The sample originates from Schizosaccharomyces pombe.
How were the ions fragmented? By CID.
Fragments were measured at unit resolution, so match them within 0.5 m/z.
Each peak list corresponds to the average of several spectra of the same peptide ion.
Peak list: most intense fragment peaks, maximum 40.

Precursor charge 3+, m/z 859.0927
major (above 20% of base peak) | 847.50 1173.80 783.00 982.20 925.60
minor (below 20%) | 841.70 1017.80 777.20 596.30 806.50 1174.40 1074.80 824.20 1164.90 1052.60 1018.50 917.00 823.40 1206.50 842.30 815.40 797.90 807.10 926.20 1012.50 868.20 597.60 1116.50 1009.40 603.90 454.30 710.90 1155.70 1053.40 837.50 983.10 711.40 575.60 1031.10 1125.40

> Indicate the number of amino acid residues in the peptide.
Its length is 24 residues.

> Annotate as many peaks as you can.
1173.80 (y22^2+), 982.20 (y18^2+), 925.60 (y17^2+), 1017.80 (y19^2+), 596.30 (b6-17), 1074.80 (y20^2+), 1164.90 (y22-18^2+ or y22-17^2+), 1052.60 (b20-18^2+), 823.40 (b8-18), 1206.50 (y11), 1012.50 (y9), 868.20 (y16^2+), 603.90 (y11^2+), 454.30 (y4), 1155.70 (b11)

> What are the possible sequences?
QTPTNALDNSITLGHTQTVESGYK
Estimated confidence: 99%

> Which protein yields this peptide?
DNA-directed RNA polymerase III subunit RPC2 (rpc2, Q10233), residues 860 to 883.

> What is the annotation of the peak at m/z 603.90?
Ion: y11^2+. m/z: 603.90. Corresponds to the last 11 residues (GHTQTVESGYK), charge 2+.

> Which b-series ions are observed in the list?
b11.

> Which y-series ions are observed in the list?
y4, y9, y11, y16, y17, y18, y19, y20 and y22.